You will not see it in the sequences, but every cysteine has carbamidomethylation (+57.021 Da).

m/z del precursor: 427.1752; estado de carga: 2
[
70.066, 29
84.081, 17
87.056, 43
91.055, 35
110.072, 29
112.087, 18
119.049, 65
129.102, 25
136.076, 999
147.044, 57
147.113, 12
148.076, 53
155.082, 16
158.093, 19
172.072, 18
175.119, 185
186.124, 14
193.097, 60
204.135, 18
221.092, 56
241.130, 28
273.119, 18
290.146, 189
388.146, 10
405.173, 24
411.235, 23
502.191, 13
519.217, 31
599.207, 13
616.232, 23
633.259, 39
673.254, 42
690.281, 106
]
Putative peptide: YGNNDDR, secure
PTMs: none; Mass error: -0.4 ppm; Protein: Formate acetyltransferase (pflB, Q99WZ7); Protein positions: 561-567; Taxon: Staphylococcus aureus; Order taken from the database: none
Peak annotations:
[
70.066, 29 = unknown
84.081, 17 = unknown
87.056, 43 = immonium N
91.055, 35 = unknown
110.072, 29 = unknown
112.087, 18 = immonium R-NH3
119.049, 65 = unknown
129.102, 25 = unknown
136.076, 999 = immonium Y
147.044, 57 = unknown
147.113, 12 = unknown
148.076, 53 = unknown
155.082, 16 = unknown
158.093, 19 = y(1)-NH3
172.072, 18 = internal GN
175.119, 185 = y(1)
186.124, 14 = unknown
193.097, 60 = a(2)
204.135, 18 = unknown
221.092, 56 = b(2)
241.130, 28 = unknown
273.119, 18 = y(2)-NH3
290.146, 189 = y(2)
388.146, 10 = y(3)-NH3
405.173, 24 = y(3)
411.235, 23 = unknown
502.191, 13 = y(4)-NH3
519.217, 31 = y(4)
599.207, 13 = unknown
616.232, 23 = y(5)-NH3
633.259, 39 = y(5)
673.254, 42 = y(6)-NH3
690.281, 106 = y(6)
]

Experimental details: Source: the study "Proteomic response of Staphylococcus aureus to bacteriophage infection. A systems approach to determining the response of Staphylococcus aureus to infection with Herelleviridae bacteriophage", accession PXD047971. Origin (species): Staphylococcus aureus. Sample details: strain: SA191REV (sequence type 239); material: cells; medium: LB. The protein sample was treated with trypsin for digestion. The data come from Q Exactive HF.